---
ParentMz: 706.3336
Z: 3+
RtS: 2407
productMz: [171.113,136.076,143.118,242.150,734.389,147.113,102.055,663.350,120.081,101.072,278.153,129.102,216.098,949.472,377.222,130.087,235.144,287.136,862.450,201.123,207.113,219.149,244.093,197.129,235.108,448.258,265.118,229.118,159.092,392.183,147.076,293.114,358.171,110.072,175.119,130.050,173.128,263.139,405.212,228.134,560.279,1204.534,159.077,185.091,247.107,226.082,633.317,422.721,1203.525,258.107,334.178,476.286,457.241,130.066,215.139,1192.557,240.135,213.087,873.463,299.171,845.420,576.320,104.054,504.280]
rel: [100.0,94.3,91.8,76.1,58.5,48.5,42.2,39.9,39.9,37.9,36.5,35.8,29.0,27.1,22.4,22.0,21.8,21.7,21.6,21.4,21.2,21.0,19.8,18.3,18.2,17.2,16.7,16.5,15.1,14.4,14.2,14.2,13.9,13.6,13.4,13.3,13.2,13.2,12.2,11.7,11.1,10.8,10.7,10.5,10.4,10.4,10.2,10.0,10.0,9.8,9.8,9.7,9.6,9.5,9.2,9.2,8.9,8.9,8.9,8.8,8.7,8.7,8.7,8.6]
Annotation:
y(1) +K: 147.113
y(2) +M: 278.153
y(3) +V: 377.222
y(4) +A: 448.258
y(5) +Q: 576.320
y(6) +S: 663.350
y(7) +A: 734.389
y(8) +Q: 862.450
y(9) +S: 949.472
y(11) +NE: 1192.557
b(2) +GL: 171.113
b(3) +A: 242.150
b(4) +Y: 405.212
b(5) +V: 504.280
b(6) +E: 633.317
y(1)-18: 129.102
y(1)-17: 130.087
y(8)-17: 845.420
y(8)-18^2: 422.721
a(2): 143.118
a(5): 476.286
int AS: 159.077
int VE-28: 201.123
int AY-28: 207.113
int SQ: 216.098
int EN-18: 226.082
int VE: 229.118
int AY: 235.108
int YV-28: 235.144
int EN: 244.093
int YV: 263.139
int EY-28: 265.118
int SQA: 287.136
int EY: 293.114
int QAV: 299.171
int AYV: 334.178
int ASQA: 358.171
int YVE: 392.183
Q immonium: 101.072
E immonium: 102.055
M immonium: 104.054
Y immonium: 136.076
Possible identities:
1) GLAYVEYENESQASQAVMK: 0.99
Modified residues: none | Monoisotopic mass: 2115.9783 Da | Matched intensity: 80% | Cleavages seen: 15 of 18 | Protein: Spliceosome associated factor 3, U4/U6 recycling protein (SART3, Q15020) | Location: 842-860 | Species: Homo sapiens | Precursor neutral mass: 2115.979 Da | Order not shown by the fragments: G1-L2, Y7-E8, N9-E10

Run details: The material is from Homo sapiens. Sample conditions: strain: SH-SY5Y; material: cells; genotype: TurboID-TDP43 wild type; extract: streptavidin pull-down. Digestion was done with trypsin. Mass spectrometer Q Exactive, fragmentation HCD.